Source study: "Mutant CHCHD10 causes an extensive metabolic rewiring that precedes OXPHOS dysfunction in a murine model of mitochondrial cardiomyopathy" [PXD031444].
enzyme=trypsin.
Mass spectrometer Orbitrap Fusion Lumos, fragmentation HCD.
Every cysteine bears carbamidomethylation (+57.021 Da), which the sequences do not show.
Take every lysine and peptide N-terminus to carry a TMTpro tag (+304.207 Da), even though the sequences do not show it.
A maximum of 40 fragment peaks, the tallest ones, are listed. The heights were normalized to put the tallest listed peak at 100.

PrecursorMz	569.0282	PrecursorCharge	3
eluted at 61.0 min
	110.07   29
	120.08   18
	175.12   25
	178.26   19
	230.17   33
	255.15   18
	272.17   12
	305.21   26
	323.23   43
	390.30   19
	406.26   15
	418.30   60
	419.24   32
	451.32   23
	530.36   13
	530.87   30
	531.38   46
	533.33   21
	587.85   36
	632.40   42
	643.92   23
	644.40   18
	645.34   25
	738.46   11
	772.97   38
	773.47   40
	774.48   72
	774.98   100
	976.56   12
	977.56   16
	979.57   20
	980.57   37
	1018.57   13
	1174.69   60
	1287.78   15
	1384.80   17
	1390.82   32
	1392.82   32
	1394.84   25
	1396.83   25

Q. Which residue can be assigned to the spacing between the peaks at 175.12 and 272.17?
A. The gap is 97.05, which matches proline (P), residue mass 97.05.

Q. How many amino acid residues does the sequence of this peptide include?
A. 9 residues in total.

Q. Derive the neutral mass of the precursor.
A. 1704.063 Da, from (m/z − 1.00728) × 3.

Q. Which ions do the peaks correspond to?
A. 120.08 [immonium F]; 175.12 [y1+]; 255.15 [y2-NH3+]; 272.17 [y2+]; 305.21 [cleaved tag]; 390.30 [a1+]; 418.30 [b1+]; 419.24 [y3+]; 530.87 [b4++]; 531.38 [b2+]; 587.85 [y7++]; 643.92 [b6++]; 644.40 [y8++]; 645.34 [y5+]; 1174.69 [y7+]; 1287.78 [y8+]

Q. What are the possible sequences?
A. IIPKPEFPR
P(correct): 99%
Alternative assignments: none

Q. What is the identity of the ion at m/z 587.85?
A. For m/z 587.85, the assignment is y7++: the last 7 residues (PKPEFPR), charge 2+.